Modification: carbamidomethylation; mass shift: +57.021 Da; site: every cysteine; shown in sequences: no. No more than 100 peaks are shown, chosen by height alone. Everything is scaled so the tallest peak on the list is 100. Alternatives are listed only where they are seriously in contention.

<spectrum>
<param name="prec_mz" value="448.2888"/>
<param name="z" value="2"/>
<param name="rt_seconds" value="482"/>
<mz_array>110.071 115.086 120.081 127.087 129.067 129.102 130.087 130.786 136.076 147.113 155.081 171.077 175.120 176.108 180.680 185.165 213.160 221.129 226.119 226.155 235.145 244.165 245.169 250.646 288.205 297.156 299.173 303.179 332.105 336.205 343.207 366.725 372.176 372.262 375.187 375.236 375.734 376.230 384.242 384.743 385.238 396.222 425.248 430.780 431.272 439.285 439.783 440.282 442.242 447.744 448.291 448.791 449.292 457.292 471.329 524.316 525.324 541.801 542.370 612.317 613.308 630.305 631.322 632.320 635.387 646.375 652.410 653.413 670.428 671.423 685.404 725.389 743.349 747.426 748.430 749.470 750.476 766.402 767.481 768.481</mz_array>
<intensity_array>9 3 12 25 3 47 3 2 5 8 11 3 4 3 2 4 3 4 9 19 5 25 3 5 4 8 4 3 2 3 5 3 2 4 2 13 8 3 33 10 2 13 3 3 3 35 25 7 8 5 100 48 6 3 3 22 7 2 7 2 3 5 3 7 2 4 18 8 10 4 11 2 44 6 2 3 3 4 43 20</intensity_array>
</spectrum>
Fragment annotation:
p²⁺	448.291
p²⁺ iso1	448.791
y1-H2O	129.102
y7	767.481
p-H2O²⁺	439.285
y7²⁺	384.242
p-H2O²⁺ iso1	439.783
y2	244.165
b5	524.316
y7 iso1	768.481
b2	226.155
b6	652.410
b7²⁺	375.236
internal PQAV	396.222
y7²⁺ iso1	384.743
y6	670.428
internal PQ	226.119
b6 iso1	653.413
b7²⁺ iso1	375.734
y1	147.113
internal PQA	297.156
y5	542.370
p-H2O²⁺ iso2	440.282
b5 iso1	525.324
p²⁺ iso2	449.292
y3	372.262
internal QAV	299.173
b7-NH3²⁺	366.725
y2 iso1	245.169
b7	749.470
y4	471.329
y1-NH3	130.087
b4	425.248
b3-H2O	336.205
b7 iso1	750.476
b6-NH3	635.387
First choice: KPQAVKPK - 99%
Chemical formula: C41H74N12O10
Theoretical neutral mass: 894.5651 Da
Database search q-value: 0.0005

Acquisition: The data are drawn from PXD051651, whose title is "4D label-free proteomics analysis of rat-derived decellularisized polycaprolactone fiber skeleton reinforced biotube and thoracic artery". In terms of species, the sample is from Rattus norvegicus. Conditions of this sample: material: decellularized polycaprolactone fiber reinforced biotube. Proteins were digested with trypsin. Spectra were acquired by HCD fragmentation; the instrument was Orbitrap Fusion.